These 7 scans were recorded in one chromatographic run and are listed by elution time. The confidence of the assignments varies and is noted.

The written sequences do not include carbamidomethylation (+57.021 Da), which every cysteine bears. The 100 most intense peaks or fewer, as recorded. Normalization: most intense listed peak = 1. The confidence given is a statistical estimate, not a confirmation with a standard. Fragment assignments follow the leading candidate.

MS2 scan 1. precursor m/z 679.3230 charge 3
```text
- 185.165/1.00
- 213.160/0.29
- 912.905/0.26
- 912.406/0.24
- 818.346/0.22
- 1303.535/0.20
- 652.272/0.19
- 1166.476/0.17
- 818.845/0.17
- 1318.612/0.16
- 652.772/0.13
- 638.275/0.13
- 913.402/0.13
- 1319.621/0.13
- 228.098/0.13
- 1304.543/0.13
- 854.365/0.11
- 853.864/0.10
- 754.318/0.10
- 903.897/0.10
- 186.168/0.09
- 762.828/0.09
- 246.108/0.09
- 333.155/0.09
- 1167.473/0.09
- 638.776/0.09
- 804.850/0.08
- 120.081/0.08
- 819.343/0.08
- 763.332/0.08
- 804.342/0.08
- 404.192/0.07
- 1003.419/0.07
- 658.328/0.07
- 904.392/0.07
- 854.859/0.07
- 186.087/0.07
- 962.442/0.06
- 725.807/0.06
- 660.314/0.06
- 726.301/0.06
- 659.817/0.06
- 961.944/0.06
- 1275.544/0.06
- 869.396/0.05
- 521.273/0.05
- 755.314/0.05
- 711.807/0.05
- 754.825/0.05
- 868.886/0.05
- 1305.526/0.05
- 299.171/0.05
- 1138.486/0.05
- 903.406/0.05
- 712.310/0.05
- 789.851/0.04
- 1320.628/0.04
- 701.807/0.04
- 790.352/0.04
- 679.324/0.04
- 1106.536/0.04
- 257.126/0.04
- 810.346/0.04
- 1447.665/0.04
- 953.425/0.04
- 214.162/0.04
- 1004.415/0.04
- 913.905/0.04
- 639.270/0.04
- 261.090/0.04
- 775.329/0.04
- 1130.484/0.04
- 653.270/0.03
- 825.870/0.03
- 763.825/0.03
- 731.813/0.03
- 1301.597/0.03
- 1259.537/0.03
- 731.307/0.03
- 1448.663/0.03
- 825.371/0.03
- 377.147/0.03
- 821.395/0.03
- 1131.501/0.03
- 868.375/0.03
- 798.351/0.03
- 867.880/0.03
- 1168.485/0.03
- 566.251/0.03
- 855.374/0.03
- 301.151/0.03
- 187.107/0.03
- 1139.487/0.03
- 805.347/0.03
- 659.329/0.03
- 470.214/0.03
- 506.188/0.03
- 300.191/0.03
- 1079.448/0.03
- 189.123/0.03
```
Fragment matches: y2+ +AV = 189.123, y5+ +FGQ = 521.273, y6+ +H = 658.328, y7+ +Y = 821.395, y9+ +RE = 1106.536, y11+ +PD = 1318.612, y11++ = 659.817, y12+ +E = 1447.665, y13++ +M = 789.851, y14++ +A = 825.371, y15++ +S = 868.886, y16++ +S = 912.406, y17++ +V = 961.944, b2+ +IV = 213.160, b3+ +S = 300.191, y3-H2O+ = 299.171, y11-NH3+ = 1301.597, y16-H2O++ = 903.406, y16-NH3++ = 903.897, y17-NH3++ = 953.425, a2+ = 185.165, p+++ = 679.324, int GQ = 186.087, int VS = 187.107, int SSA-H2O = 228.098, int SSA = 246.108, int GQA = 257.126, int ME = 261.090, int FGQ = 333.155, int SSAM = 377.147, int FGQA = 404.192, int HFGQ = 470.214, int PDREYH = 798.351, imm. F = 120.081, a2+ M+1 = 186.168, b2+ M+1 = 214.162, y6+ M+1 = 659.329, y11++ M+1 = 660.314, y13++ M+1 = 790.352, y14++ M+1 = 825.870, y16-NH3++ M+1 = 904.392, y16++ M+1 = 912.905, y16++ M+2 = 913.402, y16++ M+3 = 913.905, y17++ M+1 = 962.442, y11+ M+1 = 1319.621, y11+ M+2 = 1320.628, y12+ M+1 = 1448.663
Plausible peptides:
  IVSSAMEPDREYHFGQAV (confidence 99%)

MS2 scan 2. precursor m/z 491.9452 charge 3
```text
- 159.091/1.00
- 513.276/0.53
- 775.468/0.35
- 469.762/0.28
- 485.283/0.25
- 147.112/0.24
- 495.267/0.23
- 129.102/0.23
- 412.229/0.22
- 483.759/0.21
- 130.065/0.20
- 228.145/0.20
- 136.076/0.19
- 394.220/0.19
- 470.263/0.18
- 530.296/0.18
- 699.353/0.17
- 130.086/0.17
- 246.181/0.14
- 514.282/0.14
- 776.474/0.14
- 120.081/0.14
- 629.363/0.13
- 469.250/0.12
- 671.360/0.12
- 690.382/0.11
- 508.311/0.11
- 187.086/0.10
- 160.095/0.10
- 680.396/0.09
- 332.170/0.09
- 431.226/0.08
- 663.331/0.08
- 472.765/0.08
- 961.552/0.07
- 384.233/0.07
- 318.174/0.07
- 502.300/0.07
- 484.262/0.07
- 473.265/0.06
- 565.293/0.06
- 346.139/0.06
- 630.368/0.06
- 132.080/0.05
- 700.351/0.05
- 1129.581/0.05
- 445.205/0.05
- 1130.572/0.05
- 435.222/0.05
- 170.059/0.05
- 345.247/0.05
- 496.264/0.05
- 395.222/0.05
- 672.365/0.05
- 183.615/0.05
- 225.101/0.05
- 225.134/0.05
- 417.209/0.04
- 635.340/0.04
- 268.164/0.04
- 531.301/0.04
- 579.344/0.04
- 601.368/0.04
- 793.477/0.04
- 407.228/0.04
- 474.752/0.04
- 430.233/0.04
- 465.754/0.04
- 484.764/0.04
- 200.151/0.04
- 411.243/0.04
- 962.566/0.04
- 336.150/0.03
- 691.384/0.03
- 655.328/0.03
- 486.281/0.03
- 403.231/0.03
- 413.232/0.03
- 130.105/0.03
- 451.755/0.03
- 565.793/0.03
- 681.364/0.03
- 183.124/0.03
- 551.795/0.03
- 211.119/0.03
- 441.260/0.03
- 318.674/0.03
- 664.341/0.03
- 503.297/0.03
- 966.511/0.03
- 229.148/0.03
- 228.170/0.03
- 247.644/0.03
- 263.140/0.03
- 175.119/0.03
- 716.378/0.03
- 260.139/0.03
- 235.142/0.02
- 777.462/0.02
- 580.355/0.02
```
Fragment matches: y1+ +K = 147.112, y2+ +V = 246.181, y3+ +V = 345.247, y4+ +Y = 508.311, y5+ +A = 579.344, y7+ +LT[Dehydrated] = 775.468, y8+ +W = 961.552, b2+ +RA = 228.145, b4+ +PS = 412.229, b5+ +T = 513.276, b6+ +W = 699.353, b9+ +LT[Dehydrated]A = 966.511, b9++ = 483.759, b10+ +Y = 1129.581, b10++ = 565.293, y1-H2O+ = 129.102, y1-NH3+ = 130.086, y2-H2O+ = 228.170, y8-NH3++ = 472.765, b2-NH3+ = 211.119, b4-H2O+ = 394.220, b5-H2O+ = 495.267, b9-H2O++ = 474.752, a2+ = 200.151, a4+ = 384.233, a5+ = 485.283, a6+ = 671.360, int YV-CO = 235.142, int YV = 263.140, int LT[Dehydrated]A = 268.164, int T[Dehydrated]AYV = 417.209, int LT[Dehydrated]AY = 431.226, imm. Y = 136.076, imm. W = 159.091, y1-H2O+ M+1 = 130.105, imm. W M+1 = 160.095, b2+ M+1 = 229.148, b4-H2O+ M+1 = 395.222, b4+ M+1 = 413.232, y8-NH3++ M+1 = 473.265, b9++ M+1 = 484.262, b9++ M+2 = 484.764, a5+ M+1 = 486.281, b5+ M+1 = 514.282, b10++ M+1 = 565.793, a6+ M+1 = 672.365, b6+ M+1 = 700.351, y7+ M+1 = 776.474
Plausible peptides:
  RAPSTWLT[Dehydrated]AYVVK (confidence 35%)

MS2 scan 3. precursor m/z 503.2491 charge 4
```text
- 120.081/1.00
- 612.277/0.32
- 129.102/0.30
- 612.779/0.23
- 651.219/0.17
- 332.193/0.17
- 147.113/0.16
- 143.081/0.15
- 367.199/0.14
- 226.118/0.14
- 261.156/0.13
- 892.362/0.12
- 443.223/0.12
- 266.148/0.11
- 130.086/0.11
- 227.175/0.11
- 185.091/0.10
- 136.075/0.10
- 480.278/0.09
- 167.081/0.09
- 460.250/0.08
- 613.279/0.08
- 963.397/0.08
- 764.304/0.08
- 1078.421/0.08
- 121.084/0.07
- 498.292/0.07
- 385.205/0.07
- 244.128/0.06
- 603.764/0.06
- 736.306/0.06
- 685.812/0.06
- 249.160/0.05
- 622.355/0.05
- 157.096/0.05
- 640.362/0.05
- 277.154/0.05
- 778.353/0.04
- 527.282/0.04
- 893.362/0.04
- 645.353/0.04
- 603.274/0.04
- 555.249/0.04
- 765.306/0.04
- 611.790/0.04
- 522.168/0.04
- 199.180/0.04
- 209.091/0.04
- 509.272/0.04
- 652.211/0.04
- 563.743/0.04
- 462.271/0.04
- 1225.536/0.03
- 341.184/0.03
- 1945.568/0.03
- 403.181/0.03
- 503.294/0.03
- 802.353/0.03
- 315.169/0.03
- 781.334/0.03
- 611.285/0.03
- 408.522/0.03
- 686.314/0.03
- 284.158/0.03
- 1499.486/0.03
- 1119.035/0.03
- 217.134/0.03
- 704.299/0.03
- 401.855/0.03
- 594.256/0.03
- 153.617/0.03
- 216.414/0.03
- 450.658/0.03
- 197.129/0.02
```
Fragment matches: y1+ +K = 147.113, y2+ +N = 261.156, y3+ +A = 332.193, y4+ +Q = 460.250, y10++ = 563.743, y11++ +P = 612.277, y12++ +F = 685.812, b2+ +AA = 143.081, b6+ = 527.282, b7+ +L = 640.362, y1-H2O+ = 129.102, y1-NH3+ = 130.086, y2-NH3+ = 244.128, y3-NH3+ = 315.169, y4-NH3+ = 443.223, y11-H2O++ = 603.274, y11-NH3++ = 603.764, b6-H2O+ = 509.272, b7-H2O+ = 622.355, int PS-CO = 157.096, int PS-H2O = 167.081, int PS = 185.091, int PSV-H2O = 266.148, int PSV = 284.158, int PSVT = 385.205, int PSVTL = 498.292, int PPSSE[Cation:Al]E = 651.219, imm. F = 120.081, imm. F M+1 = 121.084, y11++ M+1 = 612.779, y11++ M+2 = 613.279, y12++ M+1 = 686.314
Plausible peptides:
  AAPSVTLFPPSSEELQANK + an aluminium ion in place of three protons (+23.958 Da) (site open) (confidence 90%)

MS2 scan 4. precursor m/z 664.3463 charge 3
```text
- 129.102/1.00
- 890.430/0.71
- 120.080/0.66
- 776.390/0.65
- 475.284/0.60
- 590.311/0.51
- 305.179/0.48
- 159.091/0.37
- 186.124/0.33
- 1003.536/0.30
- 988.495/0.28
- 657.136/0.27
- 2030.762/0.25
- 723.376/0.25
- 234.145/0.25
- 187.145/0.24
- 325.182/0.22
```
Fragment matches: y2+ +SK = 234.145, y3+ +A = 305.179, y5+ +GI = 475.284, y6+ +D = 590.311, y7+ +W = 776.390, y8+ +N = 890.430, y9+ +L = 1003.536, b2+ +GK = 186.124, b9+ = 988.495, y1-H2O+ = 129.102, b7-NH3+ = 723.376, int PNL = 325.182, imm. F = 120.080, imm. W = 159.091
Plausible peptides:
  GKPNLETFTLNWDGIASK (confidence 90%)

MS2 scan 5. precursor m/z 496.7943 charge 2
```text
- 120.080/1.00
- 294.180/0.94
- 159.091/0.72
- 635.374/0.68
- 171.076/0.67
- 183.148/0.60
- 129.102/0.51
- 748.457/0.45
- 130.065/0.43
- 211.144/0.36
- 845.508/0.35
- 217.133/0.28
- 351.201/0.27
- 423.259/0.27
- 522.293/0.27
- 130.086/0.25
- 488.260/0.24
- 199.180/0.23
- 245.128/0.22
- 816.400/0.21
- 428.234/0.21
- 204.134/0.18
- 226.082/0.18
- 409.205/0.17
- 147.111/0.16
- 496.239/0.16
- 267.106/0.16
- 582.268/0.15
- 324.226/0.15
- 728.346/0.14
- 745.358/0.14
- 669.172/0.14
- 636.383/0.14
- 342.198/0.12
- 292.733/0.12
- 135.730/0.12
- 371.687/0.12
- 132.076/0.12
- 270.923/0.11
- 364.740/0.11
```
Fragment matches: y1+ +K = 147.111, y2+ +F = 294.180, y3+ +D = 409.205, y4+ +L = 522.293, y5+ +L = 635.374, y6+ +I = 748.457, y7+ +P = 845.508, y7++ = 423.259, b2+ +FP = 245.128, y1-H2O+ = 129.102, y1-NH3+ = 130.086, a2+ = 217.133, int PI-CO = 183.148, int PI = 211.144, int PIL = 324.226, int LLD = 342.198, imm. F = 120.080
Plausible peptides:
  FPILLDFK (confidence 99%)

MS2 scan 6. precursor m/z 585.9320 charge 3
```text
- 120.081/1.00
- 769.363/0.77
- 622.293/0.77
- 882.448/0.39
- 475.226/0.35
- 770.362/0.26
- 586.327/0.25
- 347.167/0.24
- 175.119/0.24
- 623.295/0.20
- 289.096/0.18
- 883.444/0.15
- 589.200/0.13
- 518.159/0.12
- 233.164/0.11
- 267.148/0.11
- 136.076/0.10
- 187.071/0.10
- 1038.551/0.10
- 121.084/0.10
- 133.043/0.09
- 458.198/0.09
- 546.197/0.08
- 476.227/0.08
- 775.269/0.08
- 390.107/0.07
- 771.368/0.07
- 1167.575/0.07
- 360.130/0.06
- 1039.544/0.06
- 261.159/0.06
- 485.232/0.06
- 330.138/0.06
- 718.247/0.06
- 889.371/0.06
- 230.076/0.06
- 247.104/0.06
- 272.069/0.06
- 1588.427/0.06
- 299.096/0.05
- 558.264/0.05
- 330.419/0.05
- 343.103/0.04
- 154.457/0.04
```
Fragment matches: y1+ +R = 175.119, y3+ +GD = 347.167, y4+ +Q = 475.226, y5+ +F = 622.293, y6+ +F = 769.363, y7+ +L = 882.448, y9+ +GV = 1038.551, y10+ +E = 1167.575, b2+ +[Carbamyl]-GE = 230.076, b3+ +C = 390.107, b4+ +Q = 518.159, b5+ +A = 589.200, b6+ +E = 718.247, b7+ +G = 775.269, y3-NH3+ = 330.138, y4-NH3+ = 458.198, int EG = 187.071, int LF-CO = 233.164, int LF = 261.159, int CQ = 289.096, imm. F = 120.081, imm. C(cam) = 133.043, imm. F M+1 = 121.084, y4+ M+1 = 476.227, y5+ M+1 = 623.295, y6+ M+1 = 770.362, y6+ M+2 = 771.368, y7+ M+1 = 883.444
Plausible peptides:
  [Carbamyl]-GECQAEGVLFFQGDR (confidence 90%)

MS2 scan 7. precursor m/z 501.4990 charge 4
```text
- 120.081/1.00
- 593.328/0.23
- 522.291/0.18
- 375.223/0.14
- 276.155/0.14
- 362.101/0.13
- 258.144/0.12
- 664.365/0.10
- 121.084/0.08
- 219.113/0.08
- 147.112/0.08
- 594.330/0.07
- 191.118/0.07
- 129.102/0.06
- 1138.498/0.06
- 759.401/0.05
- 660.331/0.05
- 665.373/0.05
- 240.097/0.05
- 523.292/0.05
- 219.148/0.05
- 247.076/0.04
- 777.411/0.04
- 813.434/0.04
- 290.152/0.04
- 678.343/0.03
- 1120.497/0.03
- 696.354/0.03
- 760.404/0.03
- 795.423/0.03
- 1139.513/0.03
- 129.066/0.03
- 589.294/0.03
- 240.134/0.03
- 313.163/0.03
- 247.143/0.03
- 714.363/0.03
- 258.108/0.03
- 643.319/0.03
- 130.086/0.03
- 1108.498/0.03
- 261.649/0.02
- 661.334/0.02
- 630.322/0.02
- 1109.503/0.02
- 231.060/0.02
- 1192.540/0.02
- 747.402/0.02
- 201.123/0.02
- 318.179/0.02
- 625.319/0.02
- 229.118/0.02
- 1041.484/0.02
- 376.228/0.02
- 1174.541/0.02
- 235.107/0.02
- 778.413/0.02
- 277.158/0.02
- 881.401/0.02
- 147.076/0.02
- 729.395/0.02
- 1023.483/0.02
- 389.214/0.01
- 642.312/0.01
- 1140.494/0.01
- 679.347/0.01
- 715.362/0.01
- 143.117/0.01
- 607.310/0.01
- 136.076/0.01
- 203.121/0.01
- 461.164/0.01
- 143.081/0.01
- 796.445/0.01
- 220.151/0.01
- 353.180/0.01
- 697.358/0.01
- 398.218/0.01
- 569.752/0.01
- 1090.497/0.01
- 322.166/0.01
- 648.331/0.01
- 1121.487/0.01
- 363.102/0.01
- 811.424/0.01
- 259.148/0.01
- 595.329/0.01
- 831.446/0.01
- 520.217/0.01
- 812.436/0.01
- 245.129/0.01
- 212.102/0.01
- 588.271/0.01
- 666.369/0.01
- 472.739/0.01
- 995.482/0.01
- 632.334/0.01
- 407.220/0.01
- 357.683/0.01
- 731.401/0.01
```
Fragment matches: y1+ +K = 147.112, y2+ +E = 276.155, y3+ +V = 375.223, y4+ +F = 522.291, y4++ = 261.649, y5+ +A = 593.328, y6+ +A = 664.365, y7+ +F = 811.424, y9+ +DD = 1041.484, y15+++ = 625.319, b2+ +EQ = 258.108, b6+ = 831.446, b9+ +MDD = 1192.540, y1-H2O+ = 129.102, y1-NH3+ = 130.086, y2-H2O+ = 258.144, y9-H2O+ = 1023.483, b2-H2O+ = 240.097, b3-H2O+ = 353.180, b4-H2O+ = 643.319, b4-H2O++ = 322.166, b5-H2O+ = 714.363, b5-H2O++ = 357.683, b6-H2O+ = 813.434, b6-H2O++ = 407.220, b7-H2O++ = 472.739, b9-H2O+ = 1174.541, int AA = 143.081, int FA-CO = 191.118, int VE-CO = 201.123, int FA = 219.113, int FV-CO = 219.148, int VE = 229.118, int DD = 231.060, int MD = 247.076, int FV = 247.143, int FAA = 290.152, int AFV = 318.179, int MDD = 362.101, imm. F = 120.081, imm. F M+1 = 121.084, int FV-CO M+1 = 220.151, y2-H2O+ M+1 = 259.148, y2+ M+1 = 277.158, int MDD M+1 = 363.102, y3+ M+1 = 376.228, y4+ M+1 = 523.292, y5+ M+1 = 594.330, y5+ M+2 = 595.329, y6+ M+1 = 665.373, b5-H2O+ M+1 = 715.362
Plausible peptides:
  EQLK[Hex]AVMDDFAAFVEK (confidence 90%)

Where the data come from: Organism of origin: Homo sapiens. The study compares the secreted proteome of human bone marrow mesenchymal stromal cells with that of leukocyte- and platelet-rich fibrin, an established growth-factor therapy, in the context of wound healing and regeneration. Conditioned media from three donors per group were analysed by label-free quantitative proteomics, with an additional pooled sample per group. The sample: material: L-PRF conditioned medium; extract: conditioned medium, 3 kDa ultrafiltration. Proteins were cut into peptides with trypsin. The fragmentation method was HCD, and the measurements were made on LTQ Orbitrap Elite.